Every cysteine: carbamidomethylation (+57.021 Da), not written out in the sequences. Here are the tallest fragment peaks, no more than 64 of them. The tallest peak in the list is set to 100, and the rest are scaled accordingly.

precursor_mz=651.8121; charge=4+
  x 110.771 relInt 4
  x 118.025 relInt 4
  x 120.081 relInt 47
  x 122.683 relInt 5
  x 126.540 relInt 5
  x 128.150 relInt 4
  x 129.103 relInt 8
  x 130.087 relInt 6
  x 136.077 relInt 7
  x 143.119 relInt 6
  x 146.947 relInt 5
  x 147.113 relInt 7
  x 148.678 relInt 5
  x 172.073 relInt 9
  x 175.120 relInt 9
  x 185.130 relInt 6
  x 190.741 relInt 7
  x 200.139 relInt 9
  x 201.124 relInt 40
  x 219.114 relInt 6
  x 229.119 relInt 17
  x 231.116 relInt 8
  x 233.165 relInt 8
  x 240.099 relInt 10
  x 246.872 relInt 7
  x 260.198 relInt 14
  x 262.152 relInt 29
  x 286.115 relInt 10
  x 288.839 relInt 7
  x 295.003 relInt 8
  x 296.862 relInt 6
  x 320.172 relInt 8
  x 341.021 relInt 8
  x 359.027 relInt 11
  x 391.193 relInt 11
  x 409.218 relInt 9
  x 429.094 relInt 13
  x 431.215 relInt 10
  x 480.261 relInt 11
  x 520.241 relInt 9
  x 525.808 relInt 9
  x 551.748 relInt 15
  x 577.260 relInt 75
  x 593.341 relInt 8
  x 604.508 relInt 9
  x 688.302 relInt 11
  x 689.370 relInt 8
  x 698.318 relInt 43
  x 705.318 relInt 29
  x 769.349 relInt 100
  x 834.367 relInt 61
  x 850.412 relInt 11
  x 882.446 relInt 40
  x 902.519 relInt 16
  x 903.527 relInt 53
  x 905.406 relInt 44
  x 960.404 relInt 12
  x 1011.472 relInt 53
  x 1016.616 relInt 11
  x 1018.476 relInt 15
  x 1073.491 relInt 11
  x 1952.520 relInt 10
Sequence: [Gln->pyro-Glu]-QRETEAALEFAQTQLAEQGEESR (prob. 0.99)
Molecular formula: C108H170N32O43
Calculated mass: 2603.2100 Da
Cleavages seen: 13 of 22
Fragment assignments:
- 175.120: y1
- 262.152: y2
- 391.193: y3
- 520.241: y4
- 577.260: y5
- 705.318: y6
- 834.367: y7
- 905.406: y8
- 1018.476: y9
- 698.318: b6
- 769.349: b7
- 882.446: b8
- 1011.472: b9
- 850.412: b15^2
- 688.302: y6-NH3
- 185.130: int. AL
- 219.114: int. FA
- 120.081: F immonium

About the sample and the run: Sample origin: Homo sapiens. For digestion, trypsin was used. Fragmentation by HCD.